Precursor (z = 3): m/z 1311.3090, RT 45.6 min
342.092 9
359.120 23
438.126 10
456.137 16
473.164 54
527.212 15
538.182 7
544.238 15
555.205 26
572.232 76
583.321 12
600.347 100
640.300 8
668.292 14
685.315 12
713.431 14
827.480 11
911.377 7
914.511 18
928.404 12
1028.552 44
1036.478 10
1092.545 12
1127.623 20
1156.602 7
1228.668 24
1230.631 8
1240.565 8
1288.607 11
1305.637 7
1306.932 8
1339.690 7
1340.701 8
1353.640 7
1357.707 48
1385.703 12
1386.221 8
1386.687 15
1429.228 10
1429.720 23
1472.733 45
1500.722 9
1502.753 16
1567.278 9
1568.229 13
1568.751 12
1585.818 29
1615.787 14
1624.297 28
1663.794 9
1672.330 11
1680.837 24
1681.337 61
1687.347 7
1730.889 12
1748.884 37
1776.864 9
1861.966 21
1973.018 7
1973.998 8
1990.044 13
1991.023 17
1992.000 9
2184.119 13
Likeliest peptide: DNENVINEFSSELEKH[Carbamidomethyl]QLYIDETVNSNIPTNLR (good, 90%)
Molecular formula: C168H263N47O62 | Backbone bonds with an ion: 23 of 32 | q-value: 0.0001 | Order taken from the database: D1-E3, S11-E14, P29-R33
Peak assignments:
mz,ion
600.347,y5
713.431,y6 +I
827.480,y7 +N
914.511,y8 +S
1028.552,y9 +N
1127.623,y10 +V
1228.668,y11 +T
1357.707,y12 +E
1472.733,y13 +D
1585.818,y14 +I
1748.884,y15 +Y
1861.966,y16 +L
1990.044,y17 +Q
2184.119,y18 +H[Carbamidomethyl]
1092.545,y18++
1156.602,y19++ +K
1385.703,y23++
1429.228,y24++ +S
1502.753,y25++ +F
1567.278,y26++ +E
1624.297,y27++ +N
1680.837,y28++ +I
359.120,b3 +DNE
473.164,b4 +N
572.232,b5 +V
685.315,b6 +I
928.404,b8 +NE
583.321,y5-NH3
1339.690,y12-H2O
1730.889,y15-H2O
1973.018,y17-NH3
1615.787,y27-NH3++
1672.330,y28-NH3++
342.092,b3-NH3
456.137,b4-NH3
555.205,b5-NH3
668.292,b6-NH3
911.377,b8-NH3
544.238,a5
1305.637,precursor-NH3+++
1340.701,y12-H2O iso1
1429.720,y24++ iso1
1681.337,y28++ iso1

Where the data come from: The sample analysed here came from Sus scrofa domesticus. Decellularized porcine heart extracellular matrix (HEM) hydrogel, used as a scaffold for engineered human cardiac tissues, was profiled by bottom-up proteomics. The design tests reproducibility across production batches from one donor (A#1–A#3) and across different donor hearts (A, B, C). The proteins were cleaved with trypsin. Mass spectrometer: Q Exactive HF. Fragmentation method: HCD.